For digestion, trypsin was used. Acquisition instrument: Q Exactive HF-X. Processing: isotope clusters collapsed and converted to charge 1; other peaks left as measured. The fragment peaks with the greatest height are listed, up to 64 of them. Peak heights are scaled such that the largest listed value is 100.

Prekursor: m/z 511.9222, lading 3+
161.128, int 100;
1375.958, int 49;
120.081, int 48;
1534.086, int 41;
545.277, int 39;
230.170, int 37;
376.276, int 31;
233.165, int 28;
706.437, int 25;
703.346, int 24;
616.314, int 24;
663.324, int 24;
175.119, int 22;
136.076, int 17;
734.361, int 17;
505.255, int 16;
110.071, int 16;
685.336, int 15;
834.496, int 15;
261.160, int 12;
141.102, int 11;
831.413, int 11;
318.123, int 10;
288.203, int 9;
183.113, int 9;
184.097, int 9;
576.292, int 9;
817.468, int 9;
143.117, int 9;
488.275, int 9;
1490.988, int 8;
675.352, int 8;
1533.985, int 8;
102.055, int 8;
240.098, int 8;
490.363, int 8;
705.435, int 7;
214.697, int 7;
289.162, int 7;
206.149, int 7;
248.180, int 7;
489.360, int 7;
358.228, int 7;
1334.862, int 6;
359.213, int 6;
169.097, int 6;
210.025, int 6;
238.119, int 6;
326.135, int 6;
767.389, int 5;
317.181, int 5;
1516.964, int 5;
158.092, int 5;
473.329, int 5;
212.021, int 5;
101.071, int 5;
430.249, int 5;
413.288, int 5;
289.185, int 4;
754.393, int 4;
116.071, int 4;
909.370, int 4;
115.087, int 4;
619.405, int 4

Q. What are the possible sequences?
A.
#1 [TMT6plex]-EADASPASAGIC[Carbamidomethyl]R - almost certain, 99%

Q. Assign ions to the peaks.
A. b3 (545.277), cleaved tag (230.170), b5 (703.346), b4 (616.314), y6 (663.324), y1 (175.119), y7 (734.361), y4 (505.255), b5-H2O (685.336), y8 (831.413), y2-NH3 (318.123), y5 (576.292), a5 (675.352), immonium E (102.055), b1 (359.213), y1-NH3 (158.092), b2 (430.249)